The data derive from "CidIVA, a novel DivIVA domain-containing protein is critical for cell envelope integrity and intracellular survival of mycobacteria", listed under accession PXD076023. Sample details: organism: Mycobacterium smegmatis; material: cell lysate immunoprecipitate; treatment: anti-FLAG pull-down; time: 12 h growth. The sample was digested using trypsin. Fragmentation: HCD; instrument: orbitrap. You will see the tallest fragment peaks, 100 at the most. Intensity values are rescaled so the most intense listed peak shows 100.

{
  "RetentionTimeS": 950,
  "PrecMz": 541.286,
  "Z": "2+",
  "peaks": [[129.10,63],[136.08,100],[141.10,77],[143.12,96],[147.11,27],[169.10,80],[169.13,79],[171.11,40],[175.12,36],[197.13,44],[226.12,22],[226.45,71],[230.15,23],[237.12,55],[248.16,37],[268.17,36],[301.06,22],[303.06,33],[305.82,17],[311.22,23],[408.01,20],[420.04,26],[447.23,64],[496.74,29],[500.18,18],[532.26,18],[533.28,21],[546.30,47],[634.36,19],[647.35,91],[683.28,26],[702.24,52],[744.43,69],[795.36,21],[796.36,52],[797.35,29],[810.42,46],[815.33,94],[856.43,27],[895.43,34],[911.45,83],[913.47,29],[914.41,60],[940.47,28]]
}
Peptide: AVTYTVTGNR, 99%
Mods: none
Elemental formula: C46H76N14O16
Calculated mass: 1080.5564 Da
Measured neutral mass: 1080.557 Da
Peaks accounted for: y1 (175.12); y4 (447.23); y5 (546.30); y6 (647.35); y7 (810.42); y8 (911.45); b2 (171.11); a2 (143.12); imm Y (136.08)